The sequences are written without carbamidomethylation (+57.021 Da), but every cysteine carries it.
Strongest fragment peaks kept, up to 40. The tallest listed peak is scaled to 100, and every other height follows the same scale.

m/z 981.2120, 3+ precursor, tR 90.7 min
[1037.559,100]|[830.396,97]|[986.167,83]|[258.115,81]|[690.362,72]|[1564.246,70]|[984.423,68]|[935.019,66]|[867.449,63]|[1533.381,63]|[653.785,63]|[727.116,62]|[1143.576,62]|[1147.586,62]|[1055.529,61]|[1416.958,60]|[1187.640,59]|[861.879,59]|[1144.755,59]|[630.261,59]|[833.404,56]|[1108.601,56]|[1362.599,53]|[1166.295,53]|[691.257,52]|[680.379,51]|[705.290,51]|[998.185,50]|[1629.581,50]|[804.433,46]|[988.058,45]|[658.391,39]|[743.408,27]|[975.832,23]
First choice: VFTSSPITKALDVFTLLASDGIYITLR, possible
Precursor neutral mass: 2940.614 Da
Matched peaks:
[1037.559,100] <y9>|[830.396,97] <unassigned>|[986.167,83] <unassigned>|[258.115,81] <unassigned>|[690.362,72] <unassigned>|[1564.246,70] <unassigned>|[984.423,68] <unassigned>|[935.019,66] <unassigned>|[867.449,63] <unassigned>|[1533.381,63] <unassigned>|[653.785,63] <unassigned>|[727.116,62] <unassigned>|[1143.576,62] <unassigned>|[1147.586,62] <unassigned>|[1055.529,61] <unassigned>|[1416.958,60] <unassigned>|[1187.640,59] <unassigned>|[861.879,59] <unassigned>|[1144.755,59] <unassigned>|[630.261,59] <unassigned>|[833.404,56] <unassigned>|[1108.601,56] <y10>|[1362.599,53] <unassigned>|[1166.295,53] <unassigned>|[691.257,52] <unassigned>|[680.379,51] <b13^2>|[705.290,51] <unassigned>|[998.185,50] <unassigned>|[1629.581,50] <unassigned>|[804.433,46] <b15^2>|[988.058,45] <b19-17^2>|[658.391,39] <unassigned>|[743.408,27] <unassigned>|[975.832,23] <unassigned>

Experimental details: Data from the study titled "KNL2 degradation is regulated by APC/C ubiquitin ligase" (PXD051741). The sample under study is from Arabidopsis thaliana. Experimental condition: extract: IgG bead affinity purification, in-gel tryptic digest. Proteins were cut into peptides with trypsin. The measurements were made on maXis.